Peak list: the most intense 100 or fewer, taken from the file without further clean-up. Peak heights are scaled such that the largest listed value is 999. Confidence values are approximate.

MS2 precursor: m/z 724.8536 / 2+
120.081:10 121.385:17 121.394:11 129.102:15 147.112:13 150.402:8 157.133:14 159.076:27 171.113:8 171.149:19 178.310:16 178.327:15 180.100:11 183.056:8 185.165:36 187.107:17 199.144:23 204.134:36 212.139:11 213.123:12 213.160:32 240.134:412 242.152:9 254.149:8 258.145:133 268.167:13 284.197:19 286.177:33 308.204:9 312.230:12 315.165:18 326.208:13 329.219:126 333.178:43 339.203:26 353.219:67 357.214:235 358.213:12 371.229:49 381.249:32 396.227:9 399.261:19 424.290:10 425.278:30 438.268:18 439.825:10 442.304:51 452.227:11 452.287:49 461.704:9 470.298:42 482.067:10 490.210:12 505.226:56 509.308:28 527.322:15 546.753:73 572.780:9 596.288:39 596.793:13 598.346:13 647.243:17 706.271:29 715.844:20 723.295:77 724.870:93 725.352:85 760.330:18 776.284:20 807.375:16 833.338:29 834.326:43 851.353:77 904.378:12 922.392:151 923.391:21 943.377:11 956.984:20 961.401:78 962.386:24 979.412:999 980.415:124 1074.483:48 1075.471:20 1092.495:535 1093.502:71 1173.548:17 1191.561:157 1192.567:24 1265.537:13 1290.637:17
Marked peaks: 129.102 (y1-18); 147.112 (y1); 159.076 (b2); 171.113 (internal-LG); 171.149 (internal-VV-28); 185.165 (internal-VL-28); 187.107 (y2-17); 199.144 (internal-VV); 204.134 (y2); 213.160 (internal-VL); 240.134 (b3-18); 242.152 (internal-LGA); 258.145 (b3); 268.167 (internal-SVV-18); 286.177 (internal-SVV); 312.230 (internal-VVL); 315.165 (y3-18); 329.219 (a4); 333.178 (y3); 339.203 (b4-18); 357.214 (b4); 399.261 (internal-SVVL); 442.304 (a5); 452.287 (b5-18); 461.704 (y8^2); 470.298 (b5); 490.210 (y9^2); 505.226 (y5); 509.308 (b6-18); 527.322 (b6); 546.753 (y10^2); 596.288 (y11^2); 596.793 (y11^2 isotope); 706.271 (y6-17); 715.844 (p-18^2); 833.338 (y7-18); 834.326 (y7-17); 851.353 (y7); 904.378 (y8-18); 922.392 (y8); 923.391 (y8 isotope); 961.401 (y9-18); 962.386 (y9-17); 979.412 (y9); 980.415 (y9 isotope); 1074.483 (y10-18); 1075.471 (y10-17); 1092.495 (y10); 1093.502 (y10 isotope); 1173.548 (y11-18); 1191.561 (y11); 1192.567 (y11 isotope); 1290.637 (y12)
Candidate: ASVVLGAQW[Dioxidation]GDEGK (confidence 90%)
Calculated monoisotopic mass: 1447.6943 Da
Precursor mass error: -1.2 ppm
Explained intensity: 83%
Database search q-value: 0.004
Neutral mass: 1447.693 Da
Order not fixed by the main ion series: A1-S2, Q8-W9, G10-D11

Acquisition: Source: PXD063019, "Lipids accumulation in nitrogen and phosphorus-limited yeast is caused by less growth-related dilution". Organisms in this study: Yarrowia lipolytica and Rhodotorula toruloides. Recorded for this sample: strain: IFO0880; material: cells; method: label-free data-dependent acquisition, Orbitrap Fusion Lumos. Cleavage enzyme: trypsin. The experiment used HCD for fragmentation.